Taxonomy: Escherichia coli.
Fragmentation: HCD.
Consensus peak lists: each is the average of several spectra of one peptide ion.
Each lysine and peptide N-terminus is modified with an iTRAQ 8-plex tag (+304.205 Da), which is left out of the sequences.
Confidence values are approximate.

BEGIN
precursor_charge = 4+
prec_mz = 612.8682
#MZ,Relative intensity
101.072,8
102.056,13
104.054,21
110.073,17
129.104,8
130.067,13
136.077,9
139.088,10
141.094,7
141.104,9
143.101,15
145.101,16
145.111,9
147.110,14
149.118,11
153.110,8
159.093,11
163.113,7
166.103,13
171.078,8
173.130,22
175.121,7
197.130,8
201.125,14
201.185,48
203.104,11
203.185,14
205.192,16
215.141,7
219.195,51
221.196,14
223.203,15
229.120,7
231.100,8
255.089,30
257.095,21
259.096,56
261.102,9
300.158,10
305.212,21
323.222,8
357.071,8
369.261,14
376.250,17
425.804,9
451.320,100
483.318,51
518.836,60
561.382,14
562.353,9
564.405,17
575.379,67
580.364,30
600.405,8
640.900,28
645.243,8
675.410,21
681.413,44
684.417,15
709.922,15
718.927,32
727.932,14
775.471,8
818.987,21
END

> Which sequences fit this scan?
KIDAIMSSLSITEK (0.99)

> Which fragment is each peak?
mz,ion
102.056,imm(E)
104.054,imm(M)
173.130,int. SL-CO
197.130,int. IT-H2O
201.125,int. SL
203.104,int. TE-CO
215.141,int. IT
229.120,int. ID
231.100,int. TE
300.158,int. IDA
305.212,intact tag
369.261,b1^2
425.804,b2^2
451.320,y1
483.318,b3^2
518.836,b4^2
562.353,y2-H2O
575.379,b5^2
580.364,y2
640.900,b6^2
675.410,b7-H2O^2
681.413,y3
684.417,b7^2
718.927,b8-H2O^2
727.932,b8^2
775.471,b9-H2O^2
818.987,b10-H2O^2

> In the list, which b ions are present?
b1, b2, b3, b4, b5, b6, b7 and b8.

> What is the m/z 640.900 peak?
mz=640.900; ion=b6^2; description=the first 6 residues (KIDAIM), charge 2+

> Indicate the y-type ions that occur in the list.
y1, y2 and y3.